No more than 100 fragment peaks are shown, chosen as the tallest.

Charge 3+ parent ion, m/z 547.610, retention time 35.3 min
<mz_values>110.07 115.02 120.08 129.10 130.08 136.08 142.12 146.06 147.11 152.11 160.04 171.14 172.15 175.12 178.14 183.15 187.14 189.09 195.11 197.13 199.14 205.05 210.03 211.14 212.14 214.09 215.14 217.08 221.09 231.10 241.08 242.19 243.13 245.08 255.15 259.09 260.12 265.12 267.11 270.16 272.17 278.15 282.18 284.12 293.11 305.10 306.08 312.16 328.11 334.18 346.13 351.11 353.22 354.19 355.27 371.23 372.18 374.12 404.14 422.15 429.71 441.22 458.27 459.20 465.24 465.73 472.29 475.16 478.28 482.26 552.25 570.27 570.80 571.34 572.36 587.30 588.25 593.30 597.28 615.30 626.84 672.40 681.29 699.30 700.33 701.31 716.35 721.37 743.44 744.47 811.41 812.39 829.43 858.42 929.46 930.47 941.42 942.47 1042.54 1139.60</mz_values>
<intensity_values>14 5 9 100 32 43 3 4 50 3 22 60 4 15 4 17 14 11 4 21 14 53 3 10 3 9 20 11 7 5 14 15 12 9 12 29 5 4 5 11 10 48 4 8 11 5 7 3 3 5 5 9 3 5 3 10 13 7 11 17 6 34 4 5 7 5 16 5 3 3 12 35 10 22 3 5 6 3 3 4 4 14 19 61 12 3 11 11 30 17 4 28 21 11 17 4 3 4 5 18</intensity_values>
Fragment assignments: 147.11 is y(1) +K, 278.15 is y(2) +M, 441.22 is y(3) +Y, 699.30 is y(5) +EE, 812.39 is y(6) +I, 941.42 is y(7) +E, 700.33 is y(11)^2+, 242.19 is b(2) +IK, 355.27 is b(3) +L, 571.34 is b(5) +TD, 829.43 is b(7) +EE, 129.10 is y(1)-18, 552.25 is y(4)-18, 681.29 is y(5)-18, 811.41 is b(7)-18, 328.11 is internal TDE-18, 346.13 is internal TDE, 372.18 is internal EEI, 374.12 is internal DEE, 404.14 is internal EEY-18, 422.15 is internal EEY, 475.16 is internal TDEE, 136.08 is imm(Y)
Peptide call: IKLTDEEIEEYMK
Conf.: very strong, 99%
Lower-ranked matches: none
Chemical formula: C72H117N15O26S
Calculated monoisotopic mass: 1639.8015 Da
Matched intensity: 39%
Bonds covered: 9 of 12
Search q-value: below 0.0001
Precursor neutral mass: 1639.808 Da
Order not fixed by the main ion series: I1-K2, T4-D5

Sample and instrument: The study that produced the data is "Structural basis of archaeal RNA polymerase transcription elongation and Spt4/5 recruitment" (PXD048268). The sample was sourced from Pyrococcus furiosus. Experimental condition: material: His-tag affinity eluate from cell lysate; genotype: His-tagged rpoD (RNA polymerase subunit D); treatment: pulldown bait: His-tagged RNA polymerase; time: 12 hours growth; medium: half-strength SME with yeast extract, peptone, pyruvate; setting: 95 °C, anaerobic. Peptides were produced with trypsin as the protease. The measurements were made on Q Exactive HF.